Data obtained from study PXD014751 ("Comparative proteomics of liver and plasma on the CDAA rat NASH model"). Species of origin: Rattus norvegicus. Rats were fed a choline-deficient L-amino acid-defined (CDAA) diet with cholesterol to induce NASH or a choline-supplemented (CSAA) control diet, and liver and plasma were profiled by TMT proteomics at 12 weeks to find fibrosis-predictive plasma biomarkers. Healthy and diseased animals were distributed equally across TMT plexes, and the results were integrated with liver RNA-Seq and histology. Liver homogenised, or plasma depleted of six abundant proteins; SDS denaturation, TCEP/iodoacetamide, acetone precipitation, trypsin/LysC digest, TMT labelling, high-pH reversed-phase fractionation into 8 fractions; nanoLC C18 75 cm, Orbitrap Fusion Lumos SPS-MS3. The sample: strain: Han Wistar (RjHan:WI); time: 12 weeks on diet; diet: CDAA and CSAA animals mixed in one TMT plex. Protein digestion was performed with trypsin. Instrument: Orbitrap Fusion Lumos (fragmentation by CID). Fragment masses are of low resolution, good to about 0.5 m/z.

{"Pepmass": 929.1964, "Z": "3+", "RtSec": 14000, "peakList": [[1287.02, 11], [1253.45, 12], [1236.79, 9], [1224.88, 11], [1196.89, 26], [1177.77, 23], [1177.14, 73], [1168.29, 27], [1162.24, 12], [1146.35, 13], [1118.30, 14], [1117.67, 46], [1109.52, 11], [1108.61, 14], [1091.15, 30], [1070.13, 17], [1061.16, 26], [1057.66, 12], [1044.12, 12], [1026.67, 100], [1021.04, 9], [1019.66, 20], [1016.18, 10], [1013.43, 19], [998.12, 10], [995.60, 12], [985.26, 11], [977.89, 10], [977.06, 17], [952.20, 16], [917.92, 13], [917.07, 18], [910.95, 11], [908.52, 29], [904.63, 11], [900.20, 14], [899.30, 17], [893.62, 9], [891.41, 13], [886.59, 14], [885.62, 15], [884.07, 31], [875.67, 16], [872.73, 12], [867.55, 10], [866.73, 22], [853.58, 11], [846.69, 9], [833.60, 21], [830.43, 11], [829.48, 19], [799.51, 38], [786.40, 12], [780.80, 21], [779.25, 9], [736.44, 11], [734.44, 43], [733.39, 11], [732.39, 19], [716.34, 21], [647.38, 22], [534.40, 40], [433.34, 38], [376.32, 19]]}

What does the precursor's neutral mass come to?
2784.567 Da, found by subtracting 1.00728 from the m/z and multiplying the difference by 3.

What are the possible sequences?
[TMT6plex]-SLALGQPVLQNLAMTGEVSLTGK[TMT6plex] (prob. 99%)

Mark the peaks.
376.32 -> y1, 433.34 -> y2, 534.40 -> y3, 647.38 -> y4, 734.44 -> y5, 833.60 -> y6, 1019.66 -> y8, 799.51 -> b6, 995.60 -> b8, 1236.79 -> b10, 732.39 -> b12²⁺, 884.07 -> b15²⁺, 977.06 -> b17²⁺, 1026.67 -> b18²⁺, 1070.13 -> b19²⁺, 1177.14 -> b21²⁺, 1061.16 -> b19-H2O²⁺, 1117.67 -> b20-H2O²⁺, 1168.29 -> b21-H2O²⁺, 1196.89 -> b22-H2O²⁺

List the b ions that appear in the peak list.
b6, b8, b10, b12, b15, b17, b18, b19 and b21.